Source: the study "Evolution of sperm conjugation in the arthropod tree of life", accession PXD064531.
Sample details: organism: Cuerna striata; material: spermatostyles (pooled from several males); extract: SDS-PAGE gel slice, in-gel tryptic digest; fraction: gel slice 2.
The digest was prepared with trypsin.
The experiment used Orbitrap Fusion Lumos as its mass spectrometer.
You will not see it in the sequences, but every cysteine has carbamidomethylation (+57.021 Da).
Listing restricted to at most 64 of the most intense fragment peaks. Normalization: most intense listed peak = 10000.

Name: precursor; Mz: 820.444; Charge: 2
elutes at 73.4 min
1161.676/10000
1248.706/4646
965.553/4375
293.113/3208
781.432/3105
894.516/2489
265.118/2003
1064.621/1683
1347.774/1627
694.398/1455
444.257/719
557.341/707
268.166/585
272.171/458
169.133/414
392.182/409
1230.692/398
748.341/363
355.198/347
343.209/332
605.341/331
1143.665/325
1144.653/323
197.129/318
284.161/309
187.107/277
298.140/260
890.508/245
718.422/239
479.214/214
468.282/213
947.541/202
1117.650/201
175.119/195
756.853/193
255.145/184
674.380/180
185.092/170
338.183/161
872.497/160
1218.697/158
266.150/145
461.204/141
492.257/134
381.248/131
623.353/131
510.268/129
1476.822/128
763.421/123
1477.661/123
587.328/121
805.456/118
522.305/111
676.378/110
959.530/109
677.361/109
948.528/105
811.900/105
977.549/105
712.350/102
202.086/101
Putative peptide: no peptide assigned
Measured neutral mass: 1638.873 Da